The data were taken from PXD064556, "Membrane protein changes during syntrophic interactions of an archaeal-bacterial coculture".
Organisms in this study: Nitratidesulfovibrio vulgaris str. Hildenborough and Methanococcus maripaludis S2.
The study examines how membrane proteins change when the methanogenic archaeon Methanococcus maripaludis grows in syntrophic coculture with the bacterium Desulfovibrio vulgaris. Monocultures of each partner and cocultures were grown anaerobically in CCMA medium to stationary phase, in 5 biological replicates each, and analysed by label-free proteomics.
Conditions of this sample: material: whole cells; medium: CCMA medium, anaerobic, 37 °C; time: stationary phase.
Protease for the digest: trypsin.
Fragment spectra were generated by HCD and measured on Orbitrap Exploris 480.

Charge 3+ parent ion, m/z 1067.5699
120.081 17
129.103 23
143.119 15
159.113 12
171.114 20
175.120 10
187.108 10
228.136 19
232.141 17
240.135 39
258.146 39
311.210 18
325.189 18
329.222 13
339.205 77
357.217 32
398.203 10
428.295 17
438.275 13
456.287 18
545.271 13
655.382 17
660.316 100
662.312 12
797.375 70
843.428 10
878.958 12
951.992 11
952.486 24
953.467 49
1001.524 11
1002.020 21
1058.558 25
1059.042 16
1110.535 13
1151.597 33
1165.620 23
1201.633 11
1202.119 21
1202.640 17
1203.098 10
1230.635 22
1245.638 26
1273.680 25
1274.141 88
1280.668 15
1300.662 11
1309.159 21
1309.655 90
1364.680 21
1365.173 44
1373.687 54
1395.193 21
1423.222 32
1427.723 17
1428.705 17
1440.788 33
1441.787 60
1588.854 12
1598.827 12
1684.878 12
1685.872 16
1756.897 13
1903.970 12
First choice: GLSVVQAGSTGEIVFASGLFDVLGVHPMAEGR
Match confidence: fairly high, 90%
Mods: none | Formula: C142H226N38O44S | Calculated mass: 3199.6336 Da | Error: +17.0 ppm | Intensity explained: 50% | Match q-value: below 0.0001 | Source protein: Anaerobic glycerol-3-phosphate dehydrogenase, B subunit, putative (DVU_1939, Q72AQ3) | Position in protein: 30-61 | Taxon: Nitratidesulfovibrio vulgaris | Observed mass: 3199.688 Da
Peak assignments:
ion	m/z
y1	175.120
y2	232.141
y6	660.316
y7	797.375
y9	953.467
y11	1165.620
y13	1427.723
y16	1684.878
y18^2+	951.992
y19^2+	1001.524
y23^2+	1201.633
y26^2+	1309.159
b2	171.114
b3	258.146
b4	357.217
b5	456.287
b7	655.382
y26-NH3^2+	1300.662
y27-NH3^2+	1364.680
b3-H2O	240.135
b4-H2O	339.205
b5-H2O	438.275
b20-NH3	1903.970
a2	143.119
a4	329.222
internal-SV-CO	159.113
internal-SV	187.108
internal-VQ	228.136
imm(F)	120.081
y19^2+ iso1	1002.020
y27-NH3^2+ iso1	1365.173
y16 iso1	1685.872